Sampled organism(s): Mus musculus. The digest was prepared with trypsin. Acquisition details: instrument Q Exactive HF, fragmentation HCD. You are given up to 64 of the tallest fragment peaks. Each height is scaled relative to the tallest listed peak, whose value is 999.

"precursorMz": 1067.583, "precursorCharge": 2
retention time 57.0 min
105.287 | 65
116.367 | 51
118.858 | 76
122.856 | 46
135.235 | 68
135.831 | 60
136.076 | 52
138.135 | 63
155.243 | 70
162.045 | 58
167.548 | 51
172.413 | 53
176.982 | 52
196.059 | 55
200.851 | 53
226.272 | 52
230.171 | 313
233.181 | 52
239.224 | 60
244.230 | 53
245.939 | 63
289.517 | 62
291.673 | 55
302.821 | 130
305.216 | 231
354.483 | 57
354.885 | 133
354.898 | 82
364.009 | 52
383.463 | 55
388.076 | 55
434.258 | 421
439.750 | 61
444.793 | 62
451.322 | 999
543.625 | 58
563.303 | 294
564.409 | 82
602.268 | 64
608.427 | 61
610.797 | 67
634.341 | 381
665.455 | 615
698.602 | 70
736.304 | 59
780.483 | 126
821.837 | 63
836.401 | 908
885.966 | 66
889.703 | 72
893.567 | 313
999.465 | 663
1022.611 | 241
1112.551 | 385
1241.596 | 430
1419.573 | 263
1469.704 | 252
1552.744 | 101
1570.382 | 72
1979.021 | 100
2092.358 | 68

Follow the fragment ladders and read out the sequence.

The precursor, m/z 1067.583 with charge state 2+, has neutral mass 2133.151 Da.

y fragments, read from the C-terminus, starting with one water and one proton (19.018):
y1 451.322: +432.304 = K(+304.21)
y2 564.409: +113.087 = L/I
y3 665.455: +101.046 = T
y4 780.483: +115.028 = D
y5 893.567: +113.084 = L/I
y6 1022.611: +129.044 = E
Whole peptide (MH+) minus the last y ion: 1111.55 = residues left unassigned

b ions in order from the N-terminus, measured from a proton (1.007):
b1 434.258: +433.251 = E with the terminal +304.21
b2 563.303: +129.045 = E
b3 634.341: +71.038 = A
b5 836.401: +202.060 = a mass that would fit A + M, or C + V, or D + S
b6 999.465: +163.064 = Y
b7 1112.551: +113.086 = L/I
b8 1241.596: +129.045 = E
b10 1469.704: +228.108 = a mass that would fit D + L/I, or E + V, or M + P
Interval from the last b ion to the full peptide (MH+ less H2O): 646.44 = residues left unassigned

These steps get as far as [+304.2071]-EEA[202.060]YLELDTLK[+304.2071], leaving the gaps open. Mass does not tell L from I, so L stands for either.

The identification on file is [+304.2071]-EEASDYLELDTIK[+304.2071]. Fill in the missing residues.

SD accounts for the 202.060 gap (calc. 202.059).
Peptide mass: 2133.134 Da (calculated).

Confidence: firm, 99%
Annotated peaks: 451.322 y1 +K[+304.2071] | 564.409 y2 +I | 665.455 y3 +T | 780.483 y4 +D | 893.567 y5 +L | 1022.611 y6 +E | 434.258 b1 +[+304.2071]-E | 563.303 b2 +E | 634.341 b3 +A | 836.401 b5 +SD | 999.465 b6 +Y | 1112.551 b7 +L | 1241.596 b8 +E | 1469.704 b10 +LD | 1552.744 b11-H2O | 136.076 Imm-Y | 305.216 cleaved tag